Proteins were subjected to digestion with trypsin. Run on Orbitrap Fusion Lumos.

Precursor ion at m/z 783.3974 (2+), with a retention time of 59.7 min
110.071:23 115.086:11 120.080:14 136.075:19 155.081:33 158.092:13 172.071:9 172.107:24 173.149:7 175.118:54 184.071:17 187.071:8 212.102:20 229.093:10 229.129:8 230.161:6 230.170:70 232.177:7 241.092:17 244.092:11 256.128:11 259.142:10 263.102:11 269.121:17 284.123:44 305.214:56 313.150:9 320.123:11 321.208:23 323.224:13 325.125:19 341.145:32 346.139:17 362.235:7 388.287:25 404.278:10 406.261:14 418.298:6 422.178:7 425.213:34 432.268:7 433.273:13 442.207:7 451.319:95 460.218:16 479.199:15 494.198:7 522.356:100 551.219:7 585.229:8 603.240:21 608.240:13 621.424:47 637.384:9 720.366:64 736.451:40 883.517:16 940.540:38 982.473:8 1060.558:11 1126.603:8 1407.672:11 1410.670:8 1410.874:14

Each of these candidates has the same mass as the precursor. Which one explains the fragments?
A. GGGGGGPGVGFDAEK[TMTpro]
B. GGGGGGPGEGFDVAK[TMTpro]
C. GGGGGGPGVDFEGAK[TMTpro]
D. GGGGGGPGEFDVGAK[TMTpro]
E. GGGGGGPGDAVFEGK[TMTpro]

B

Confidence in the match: firm
Interpreted peaks: 451.319 y1, 522.356 y2, 621.424 y3, 736.451 y4, 883.517 y5, 940.540 y6, 1126.603 y8, 172.071 b3, 229.093 b4, 325.125 b6-H2O, 422.178 b7-H2O, 479.199 b8-H2O, 608.240 b9-H2O, 212.102 internal-GGP, 244.092 internal-GEG, 269.121 internal-GGGP, 284.123 internal-PGE, 320.123 internal-GFD, 341.145 internal-GPGE, 603.240 internal-PGEGFD, 120.080 immonium F, 305.214 tag ion